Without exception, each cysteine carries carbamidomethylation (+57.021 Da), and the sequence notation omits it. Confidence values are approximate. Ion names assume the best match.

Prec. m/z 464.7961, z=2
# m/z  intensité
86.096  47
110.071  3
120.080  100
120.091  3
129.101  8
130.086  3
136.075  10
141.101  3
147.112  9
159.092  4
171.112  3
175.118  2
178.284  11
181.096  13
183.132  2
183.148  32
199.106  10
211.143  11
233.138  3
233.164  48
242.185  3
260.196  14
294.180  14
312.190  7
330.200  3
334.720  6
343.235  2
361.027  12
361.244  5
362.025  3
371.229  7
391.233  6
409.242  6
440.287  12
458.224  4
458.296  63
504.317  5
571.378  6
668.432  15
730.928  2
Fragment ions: 86.096 is Imm-L/I; 120.080 is Imm-F; 129.101 is y1-H2O; 130.086 is y1-NH3; 147.112 is y1; 171.112 is internal PT-CO; 181.096 is internal PT-H2O; 183.148 is internal LP-CO; 199.106 is internal PT; 211.143 is internal LP; 233.164 is a2; 242.185 is y2-H2O; 260.196 is y2; 294.180 is internal LPT-H2O; 312.190 is internal LPT; 334.720 is y6++; 343.235 is y3-H2O; 361.244 is y3; 409.242 is internal PLPT; 440.287 is y4-H2O; 458.296 is y4; 571.378 is y5; 668.432 is y6
Possible peptides:
#1 FLPLPTIK, high
Mods: none
Bond coverage: 6 of 7
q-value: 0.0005
Protein: Basement membrane-specific heparan sulfate proteoglycan core protein (HSPG2, P98160)
Taxon: Homo sapiens
Specificity: one end was not made by the enzyme

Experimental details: The origin of the sample is Homo sapiens. Conditioned media from leader and follower cultures; label-free LC-MS/MS proteomics on Orbitrap Fusion Lumos, searched against human UniProtKB/Swiss-Prot. Conditions of this sample: material: conditioned medium; strain: leader subpopulation. Proteins were proteolysed with trypsin. The fragmentation method was HCD, and the measurements were made on Thermo Orbitrap Fusion Lumos Tribrid.